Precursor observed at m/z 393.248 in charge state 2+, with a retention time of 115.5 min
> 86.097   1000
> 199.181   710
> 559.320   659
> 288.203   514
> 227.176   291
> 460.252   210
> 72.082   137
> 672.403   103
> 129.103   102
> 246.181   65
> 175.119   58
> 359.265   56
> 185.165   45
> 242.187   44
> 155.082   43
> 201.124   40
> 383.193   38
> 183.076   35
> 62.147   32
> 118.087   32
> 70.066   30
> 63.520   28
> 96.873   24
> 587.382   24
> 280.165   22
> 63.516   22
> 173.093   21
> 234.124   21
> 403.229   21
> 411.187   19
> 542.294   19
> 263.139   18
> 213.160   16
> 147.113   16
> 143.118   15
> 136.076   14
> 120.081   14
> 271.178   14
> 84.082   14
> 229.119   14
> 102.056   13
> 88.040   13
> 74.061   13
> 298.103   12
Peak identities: Imm-V = 72.082, Imm-L/I = 86.097, Imm-D = 88.040, y1 = 175.119, internal-LV-CO = 185.165, a2 = 199.181, internal-DL-CO = 201.124, internal-LV = 213.160, b2 = 227.176, internal-DL = 229.119, y2-NH3 = 271.178, y5^2 = 280.165, y2 = 288.203, y3 = 403.229, y4 = 460.252, y5-NH3 = 542.294, y5 = 559.320, y6 = 672.403
Matches:
- LLVGDLR [0.99]
Elemental formula: C35H64N10O10 | Theoretical neutral mass: 784.4807 Da | Backbone bonds with an ion: 6 of 6 | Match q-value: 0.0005 | Precursor neutral mass: 784.481 Da

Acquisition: Sample conditions: organism: Synechococcus; treatment: cyanophage infection. enzyme=trypsin. Spectra were recorded on Q Exactive using HCD fragmentation.